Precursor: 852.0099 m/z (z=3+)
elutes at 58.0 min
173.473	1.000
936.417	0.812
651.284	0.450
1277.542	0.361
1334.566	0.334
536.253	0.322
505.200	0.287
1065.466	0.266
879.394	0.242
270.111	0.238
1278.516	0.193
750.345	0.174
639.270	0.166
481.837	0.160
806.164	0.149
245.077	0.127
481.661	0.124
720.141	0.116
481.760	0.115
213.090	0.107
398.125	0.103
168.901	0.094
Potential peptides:
  FVDEEDGGDGQAGPDEGEVDSC(+58.01)LR (prob. 90%)
PTMs: carboxymethylation on C22
Error: -0.3 ppm
Matched intensity: 61%
Backbone bonds with an ion: 8 of 23
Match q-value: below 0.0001
From protein: Actin-related protein 2/3 complex subunit 5 (Arpc5, Q9CPW4)
Species: Mus musculus
Order taken from the database: F1-A12, P14-D15, S21-R24
Labelled peaks: 213.090 internal-PD; 245.077 internal-DE; 270.111 internal-GPD; 536.253 y4; 639.270 y11²⁺; 651.284 y5; 750.345 y6; 879.394 y7; 936.417 y8; 1065.466 y9; 1277.542 y11; 1334.566 y12

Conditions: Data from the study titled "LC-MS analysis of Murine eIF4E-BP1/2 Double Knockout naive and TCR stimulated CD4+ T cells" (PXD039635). Derived from Mus musculus. Conditions of this sample: material: CD4+ T cells. The protease here was trypsin. MS/MS acquired on Orbitrap Fusion.